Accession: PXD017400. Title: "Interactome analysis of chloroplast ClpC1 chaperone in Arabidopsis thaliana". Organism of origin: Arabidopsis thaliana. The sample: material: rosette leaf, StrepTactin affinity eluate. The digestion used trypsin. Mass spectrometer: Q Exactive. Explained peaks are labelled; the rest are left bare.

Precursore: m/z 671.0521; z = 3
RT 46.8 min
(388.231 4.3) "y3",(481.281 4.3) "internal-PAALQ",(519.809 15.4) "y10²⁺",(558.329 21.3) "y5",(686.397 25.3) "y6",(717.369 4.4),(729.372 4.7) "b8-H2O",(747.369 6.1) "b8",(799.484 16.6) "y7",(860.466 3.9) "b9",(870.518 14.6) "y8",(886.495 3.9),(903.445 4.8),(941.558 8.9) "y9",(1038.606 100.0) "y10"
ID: TSIMSAVGLLPAALQGINVR
Est. probability: 90%
Not ruled out: n/a
Formula: C88H155N25O26S | Explained intensity: 95% | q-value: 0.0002 | Measured neutral mass: 2010.134 Da | Residues whose order the peaks leave open: T1-G8, G16-I17, N18-R20